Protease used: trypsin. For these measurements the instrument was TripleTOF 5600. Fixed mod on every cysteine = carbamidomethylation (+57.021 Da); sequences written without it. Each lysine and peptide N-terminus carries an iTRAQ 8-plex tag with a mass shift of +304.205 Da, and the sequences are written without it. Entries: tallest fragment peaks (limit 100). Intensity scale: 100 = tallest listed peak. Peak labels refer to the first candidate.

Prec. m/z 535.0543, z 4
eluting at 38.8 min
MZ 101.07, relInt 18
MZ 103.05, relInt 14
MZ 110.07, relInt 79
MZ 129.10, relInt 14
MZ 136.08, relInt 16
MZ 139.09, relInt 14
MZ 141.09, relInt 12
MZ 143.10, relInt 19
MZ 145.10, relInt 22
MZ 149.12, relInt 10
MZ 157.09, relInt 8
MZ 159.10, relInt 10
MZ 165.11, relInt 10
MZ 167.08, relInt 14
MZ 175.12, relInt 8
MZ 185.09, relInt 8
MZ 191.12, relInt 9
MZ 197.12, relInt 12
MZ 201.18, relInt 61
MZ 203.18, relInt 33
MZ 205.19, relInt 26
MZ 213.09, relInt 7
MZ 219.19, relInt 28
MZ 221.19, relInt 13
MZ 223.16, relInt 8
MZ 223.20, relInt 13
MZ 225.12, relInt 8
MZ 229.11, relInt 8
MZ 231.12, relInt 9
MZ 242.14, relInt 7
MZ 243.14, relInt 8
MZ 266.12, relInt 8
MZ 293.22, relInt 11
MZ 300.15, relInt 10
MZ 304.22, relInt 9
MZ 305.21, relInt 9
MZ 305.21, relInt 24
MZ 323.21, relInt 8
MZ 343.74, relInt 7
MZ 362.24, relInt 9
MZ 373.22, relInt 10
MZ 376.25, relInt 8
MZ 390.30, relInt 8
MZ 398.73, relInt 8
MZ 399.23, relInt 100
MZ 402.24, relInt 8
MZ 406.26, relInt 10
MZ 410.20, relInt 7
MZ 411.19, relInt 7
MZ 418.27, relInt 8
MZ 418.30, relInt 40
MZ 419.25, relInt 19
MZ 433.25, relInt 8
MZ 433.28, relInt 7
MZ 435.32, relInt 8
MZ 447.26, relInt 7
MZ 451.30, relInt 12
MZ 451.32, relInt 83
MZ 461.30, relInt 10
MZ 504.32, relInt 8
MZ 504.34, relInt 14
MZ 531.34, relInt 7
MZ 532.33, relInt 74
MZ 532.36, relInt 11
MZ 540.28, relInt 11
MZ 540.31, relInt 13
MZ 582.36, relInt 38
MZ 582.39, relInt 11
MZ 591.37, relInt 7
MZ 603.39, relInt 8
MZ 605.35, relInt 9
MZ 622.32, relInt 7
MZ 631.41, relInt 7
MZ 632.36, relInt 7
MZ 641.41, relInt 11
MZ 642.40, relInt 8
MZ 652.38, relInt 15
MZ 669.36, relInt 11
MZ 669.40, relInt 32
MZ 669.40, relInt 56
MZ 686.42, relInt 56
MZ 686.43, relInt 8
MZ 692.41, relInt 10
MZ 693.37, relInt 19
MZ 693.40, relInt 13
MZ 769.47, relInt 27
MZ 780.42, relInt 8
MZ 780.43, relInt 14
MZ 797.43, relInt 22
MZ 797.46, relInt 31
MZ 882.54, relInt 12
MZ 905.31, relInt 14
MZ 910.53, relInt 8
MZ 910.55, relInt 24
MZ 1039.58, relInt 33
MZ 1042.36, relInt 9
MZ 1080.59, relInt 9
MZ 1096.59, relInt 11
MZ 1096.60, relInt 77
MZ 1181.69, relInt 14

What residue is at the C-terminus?
Lysine, K.

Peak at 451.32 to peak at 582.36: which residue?
Taking the difference yields 131.04, in agreement with methionine (M), residue mass 131.04.

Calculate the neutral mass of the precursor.
The m/z less the proton mass (1.00728), all multiplied by 4, is 2136.188 Da.

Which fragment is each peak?
y1 at 451.32 | y2 at 582.36 | b1 at 418.30 | b2 at 532.33 | b3 at 669.40 | b4 at 797.46 | b4^2 at 399.23 | b5 at 910.53 | b6 at 1039.58 | b7 at 1096.60 | b8^2 at 605.35 | y3-H2O at 692.41 | y3-NH3 at 693.40 | b3-NH3 at 652.38 | b4-NH3 at 780.43 | b5-NH3^2 at 447.26 | b9-NH3^2 at 632.36 | a1 at 390.30 | a2 at 504.34 | a3 at 641.41 | a5 at 882.54 | int(HQ) at 266.12 | int(LEG) at 300.15 | imm. Q at 101.07 | imm. H at 110.07 | cleaved tag at 305.21

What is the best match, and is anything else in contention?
{"LNHQLEGLAFQMK": 0.99}

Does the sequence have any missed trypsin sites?
Zero missed sites.

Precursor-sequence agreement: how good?
The m/z should be 535.0567 in theory, so the error is -4.4 ppm.